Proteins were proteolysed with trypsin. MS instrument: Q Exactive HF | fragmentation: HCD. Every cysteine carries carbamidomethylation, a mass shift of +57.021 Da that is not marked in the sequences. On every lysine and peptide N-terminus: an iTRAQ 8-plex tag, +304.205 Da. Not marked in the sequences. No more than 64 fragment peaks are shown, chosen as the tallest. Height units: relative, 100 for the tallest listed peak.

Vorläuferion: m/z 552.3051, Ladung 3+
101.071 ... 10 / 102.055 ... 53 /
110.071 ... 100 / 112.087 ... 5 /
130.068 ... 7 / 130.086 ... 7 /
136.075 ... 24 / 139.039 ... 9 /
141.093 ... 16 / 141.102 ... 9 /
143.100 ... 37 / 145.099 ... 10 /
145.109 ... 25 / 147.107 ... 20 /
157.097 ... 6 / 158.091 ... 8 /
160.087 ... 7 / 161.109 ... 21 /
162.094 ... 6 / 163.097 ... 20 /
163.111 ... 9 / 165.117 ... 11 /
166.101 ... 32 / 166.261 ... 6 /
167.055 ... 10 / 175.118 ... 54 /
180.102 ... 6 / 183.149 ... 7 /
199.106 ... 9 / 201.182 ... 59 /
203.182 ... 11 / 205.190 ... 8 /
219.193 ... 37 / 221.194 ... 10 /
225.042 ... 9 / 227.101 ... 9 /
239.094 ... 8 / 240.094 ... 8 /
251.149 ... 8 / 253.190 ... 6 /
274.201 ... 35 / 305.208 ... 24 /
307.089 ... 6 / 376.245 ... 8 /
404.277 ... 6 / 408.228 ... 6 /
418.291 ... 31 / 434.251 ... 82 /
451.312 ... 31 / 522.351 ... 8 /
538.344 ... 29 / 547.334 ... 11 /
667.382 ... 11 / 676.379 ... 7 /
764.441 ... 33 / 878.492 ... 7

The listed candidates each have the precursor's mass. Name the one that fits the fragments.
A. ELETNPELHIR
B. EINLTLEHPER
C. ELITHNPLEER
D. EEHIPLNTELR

A. b and y ions that find a matching peak: 8 for A, 4 for B, 4 for C and 2 for D.

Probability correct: 99%
Ion assignments: 110.071 Imm-H, 434.251 b1, 175.118 y1, 102.055 Imm-E, 764.441 y6, 538.344 y4, 667.382 y5, 547.334 b2, 158.091 y1-17, 676.379 b3, 878.492 y7, 408.228 y3-17, 112.087 Imm-R-17